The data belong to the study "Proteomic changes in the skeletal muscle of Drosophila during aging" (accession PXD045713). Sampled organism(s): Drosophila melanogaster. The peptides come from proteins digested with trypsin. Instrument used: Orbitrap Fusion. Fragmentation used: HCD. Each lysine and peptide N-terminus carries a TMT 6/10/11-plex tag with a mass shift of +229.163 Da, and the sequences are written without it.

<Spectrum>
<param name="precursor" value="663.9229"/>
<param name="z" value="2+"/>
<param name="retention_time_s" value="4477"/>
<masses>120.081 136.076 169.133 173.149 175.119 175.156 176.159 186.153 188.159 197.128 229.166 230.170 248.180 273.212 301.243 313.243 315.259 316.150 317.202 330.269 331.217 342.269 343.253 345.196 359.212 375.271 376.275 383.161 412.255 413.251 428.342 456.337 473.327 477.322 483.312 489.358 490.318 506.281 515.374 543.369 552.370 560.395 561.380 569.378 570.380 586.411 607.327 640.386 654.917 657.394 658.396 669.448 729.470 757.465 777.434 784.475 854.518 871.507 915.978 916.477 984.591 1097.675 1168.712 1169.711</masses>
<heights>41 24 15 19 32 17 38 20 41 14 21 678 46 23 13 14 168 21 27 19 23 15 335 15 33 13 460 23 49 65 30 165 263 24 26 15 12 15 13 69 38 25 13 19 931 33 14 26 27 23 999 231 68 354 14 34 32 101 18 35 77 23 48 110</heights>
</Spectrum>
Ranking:
1. LLSDVPPK (0.99)
Monoisotopic mass: 1325.8324 Da
Explained intensity: 82%
Cleavages seen: 7 of 7
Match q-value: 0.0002
Protein: BcDNA.GH08312 (Sap-r, Q9Y125)
Position in protein: 833-840
Peak labels: y1 376.28 | y2 473.33 | y3 570.38 | y4 669.45 | y5 784.48 | y6 871.51 | y7 984.59 | b1 343.25 | b2 456.34 | b3 543.37 | b4 658.40 | b5 757.47 | b6 854.52 | y3-H2O 552.37 | b4-H2O 640.39 | a1 315.26 | a2 428.34 | a3 515.37 | a5 729.47 | p-H2O++ 654.92 | internal VP-CO 169.13 | internal VP 197.13 | internal LSD 316.15 | cleaved tag 230.17